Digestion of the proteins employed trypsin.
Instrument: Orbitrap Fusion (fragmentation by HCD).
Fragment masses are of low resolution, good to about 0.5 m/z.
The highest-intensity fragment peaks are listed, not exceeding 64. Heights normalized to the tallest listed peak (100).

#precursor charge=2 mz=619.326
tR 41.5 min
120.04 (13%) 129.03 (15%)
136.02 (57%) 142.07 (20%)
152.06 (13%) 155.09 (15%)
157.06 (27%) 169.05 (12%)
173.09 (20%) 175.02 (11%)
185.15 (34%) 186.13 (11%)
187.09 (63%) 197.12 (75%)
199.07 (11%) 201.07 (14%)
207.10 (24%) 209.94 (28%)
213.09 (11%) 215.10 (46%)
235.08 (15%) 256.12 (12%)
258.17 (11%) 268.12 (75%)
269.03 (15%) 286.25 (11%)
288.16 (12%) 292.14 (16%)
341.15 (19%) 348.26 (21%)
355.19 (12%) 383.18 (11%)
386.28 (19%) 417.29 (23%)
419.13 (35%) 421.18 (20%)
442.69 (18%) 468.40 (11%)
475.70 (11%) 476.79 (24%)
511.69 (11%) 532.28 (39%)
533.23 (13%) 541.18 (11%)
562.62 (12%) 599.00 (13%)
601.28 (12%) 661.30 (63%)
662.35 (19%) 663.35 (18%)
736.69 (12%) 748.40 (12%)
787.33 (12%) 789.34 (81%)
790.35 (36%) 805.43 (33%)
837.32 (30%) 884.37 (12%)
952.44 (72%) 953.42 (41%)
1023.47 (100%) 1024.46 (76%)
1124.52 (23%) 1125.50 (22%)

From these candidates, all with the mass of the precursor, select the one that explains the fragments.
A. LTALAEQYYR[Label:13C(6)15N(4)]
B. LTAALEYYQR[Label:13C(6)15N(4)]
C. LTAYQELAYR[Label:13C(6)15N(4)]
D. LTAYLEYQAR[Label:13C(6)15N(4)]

Choice C (LTAYQELAYR[Label:13C(6)15N(4)]). b and y ions that find a matching peak: 11 for A, 9 for B, 13 for C and 10 for D.

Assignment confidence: 99%
Interpreted peaks: [(136.02, "Y immonium"), (185.15, "y1"), (187.09, "a2"), (197.12, "b2-H2O"), (215.10, "b2"), (258.17, "a3"), (268.12, "b3-H2O"), (286.25, "b3"), (348.26, "y2"), (419.13, "y3"), (421.18, "a4"), (476.79, "y7^2+"), (532.28, "y4"), (533.23, "y4 iso1"), (661.30, "y5"), (662.35, "y5 iso1"), (789.34, "y6"), (790.35, "y6 iso1"), (952.44, "y7"), (953.42, "y7 iso1"), (1023.47, "y8"), (1024.46, "y8 iso1"), (1124.52, "y9")]